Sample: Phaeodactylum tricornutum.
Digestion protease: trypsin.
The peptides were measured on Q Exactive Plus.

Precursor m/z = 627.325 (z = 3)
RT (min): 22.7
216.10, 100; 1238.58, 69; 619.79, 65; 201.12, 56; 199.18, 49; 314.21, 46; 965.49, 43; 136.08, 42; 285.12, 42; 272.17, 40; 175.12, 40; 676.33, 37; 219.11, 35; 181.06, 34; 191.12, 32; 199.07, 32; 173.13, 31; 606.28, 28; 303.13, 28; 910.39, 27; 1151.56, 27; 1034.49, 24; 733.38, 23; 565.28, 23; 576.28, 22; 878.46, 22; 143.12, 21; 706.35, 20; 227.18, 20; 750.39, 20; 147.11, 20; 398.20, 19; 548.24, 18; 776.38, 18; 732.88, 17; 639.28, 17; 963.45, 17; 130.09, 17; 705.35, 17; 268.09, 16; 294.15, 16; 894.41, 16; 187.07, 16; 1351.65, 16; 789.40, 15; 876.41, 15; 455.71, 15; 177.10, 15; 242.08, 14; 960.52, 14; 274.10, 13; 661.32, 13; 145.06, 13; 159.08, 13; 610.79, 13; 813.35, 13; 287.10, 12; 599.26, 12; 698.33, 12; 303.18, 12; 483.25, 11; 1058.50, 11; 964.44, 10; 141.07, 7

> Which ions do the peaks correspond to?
[(130.09, "y1-NH3"), (145.06, "int SG"), (147.11, "y1"), (159.08, "int GE-CO"), (173.13, "int SI-CO"), (187.07, "int GE"), (199.07, "b2-NH3"), (199.18, "int IL-CO"), (201.12, "int SI"), (216.10, "b2"), (227.18, "int IL"), (274.10, "int SGE"), (285.12, "b3-H2O"), (303.13, "b3"), (314.21, "int SIL"), (398.20, "b4-H2O"), (483.25, "y10++"), (565.28, "y5"), (576.28, "y12++"), (610.79, "y13-H2O++"), (619.79, "y13++"), (676.33, "y14++"), (732.88, "y15++"), (733.38, "y15++ isotope"), (750.39, "y7"), (878.46, "y9"), (965.49, "y10"), (1151.56, "y12"), (1238.58, "y13"), (1351.65, "y14")]

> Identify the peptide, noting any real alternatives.
SQSILISGESGAGKTESTK
Assignment confidence: 99%

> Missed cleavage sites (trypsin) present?
Uncut after K14; total 1.